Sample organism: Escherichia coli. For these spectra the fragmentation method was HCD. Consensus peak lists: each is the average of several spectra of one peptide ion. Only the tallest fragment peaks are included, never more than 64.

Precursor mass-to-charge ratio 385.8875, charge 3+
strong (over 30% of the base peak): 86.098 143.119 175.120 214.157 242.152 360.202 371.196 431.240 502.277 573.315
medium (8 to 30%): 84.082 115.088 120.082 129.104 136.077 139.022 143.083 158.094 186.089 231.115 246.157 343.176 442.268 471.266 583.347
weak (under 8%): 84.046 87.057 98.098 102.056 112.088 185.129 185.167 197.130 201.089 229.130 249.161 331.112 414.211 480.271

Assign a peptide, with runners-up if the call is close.
[Carbamidomethyl]-LAEVLAAANAR (98%)

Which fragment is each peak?
371.196 = b3; 86.098 = imm. L/I; 431.240 = y4; 502.277 = y5; 143.119 = a1; 242.152 = b2; 360.202 = y3; 573.315 = y6; 214.157 = a2; 175.120 = y1; 115.088 = int(AA-CO); 143.083 = int(AA); 343.176 = y3-NH3; 246.157 = y2; 158.094 = y1-NH3; 583.347 = b5; 186.089 = int(AN); 201.089 = int(AE); 229.130 = y2-NH3; 185.129 = int(LA); 87.057 = imm. N; 84.046 = imm. E-H2O; 414.211 = y4-NH3; 112.088 = imm. R-NH3; 102.056 = imm. E

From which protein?
Large ribosomal subunit protein bL9 (rplI, P0A7R1), residues 58 to 68.

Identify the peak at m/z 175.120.
The ion at m/z 175.120 is y1, corresponding to the last residue (R), charge 1+.

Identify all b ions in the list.
b2, b3 and b5.

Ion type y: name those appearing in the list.
y1, y2, y3, y4, y5 and y6.